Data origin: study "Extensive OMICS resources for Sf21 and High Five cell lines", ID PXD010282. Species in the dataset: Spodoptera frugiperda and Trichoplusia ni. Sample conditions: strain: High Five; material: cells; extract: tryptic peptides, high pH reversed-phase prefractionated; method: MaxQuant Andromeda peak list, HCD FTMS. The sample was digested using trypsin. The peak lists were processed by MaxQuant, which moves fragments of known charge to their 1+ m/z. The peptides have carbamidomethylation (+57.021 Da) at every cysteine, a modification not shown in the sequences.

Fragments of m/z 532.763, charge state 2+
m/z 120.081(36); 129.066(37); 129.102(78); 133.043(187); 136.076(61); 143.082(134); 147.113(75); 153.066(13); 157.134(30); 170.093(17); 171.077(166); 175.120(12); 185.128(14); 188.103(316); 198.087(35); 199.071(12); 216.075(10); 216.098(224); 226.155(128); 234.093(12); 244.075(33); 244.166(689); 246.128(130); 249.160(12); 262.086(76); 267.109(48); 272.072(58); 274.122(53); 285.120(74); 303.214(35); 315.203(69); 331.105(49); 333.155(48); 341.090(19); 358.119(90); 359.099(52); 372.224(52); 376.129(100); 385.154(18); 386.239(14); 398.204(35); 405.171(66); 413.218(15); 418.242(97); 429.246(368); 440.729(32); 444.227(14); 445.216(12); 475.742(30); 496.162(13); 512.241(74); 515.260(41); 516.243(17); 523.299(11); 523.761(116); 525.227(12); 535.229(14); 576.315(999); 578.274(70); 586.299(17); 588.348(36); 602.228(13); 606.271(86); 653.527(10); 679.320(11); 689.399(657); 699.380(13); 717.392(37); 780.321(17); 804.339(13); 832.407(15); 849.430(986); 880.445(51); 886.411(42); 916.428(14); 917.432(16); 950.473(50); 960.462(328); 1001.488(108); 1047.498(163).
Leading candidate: NTCIFGGAPK
Match confidence: 60%
Close rivals: NTCLFGGAPK 40%
Ion assignments (top candidate):
- 576.315: y(6)
- 849.430: y(8)
- 244.166: y(2)
- 689.399: y(7)
- 429.246: y(5)
- 188.103: a(2)
- 216.098: b(2)
- 133.043: imm. C(cam)
- 246.128: internal-CI-CO
- 226.155: y(2)-H2O
- 523.761: precursor-H2O^2+
- 376.129: b(3)
- 358.119: b(3)-H2O
- 129.102: y(1)-H2O
- 262.086: internal-TC
- 147.113: y(1)
- 315.203: y(3)
- 274.122: internal-CI
- 372.224: y(4)
- 359.099: b(3)-NH3
- 950.473: y(9)
- 333.155: internal-FGGA
- 129.066: internal-GA
- 120.081: imm. F
- 198.087: b(2)-H2O
- 244.075: internal-TC-H2O
- 475.742: y(9)^2+
- 832.407: y(8)-NH3
- 804.339: b(8)-NH3
- 234.093: internal-TC-CO
- 199.071: b(2)-NH3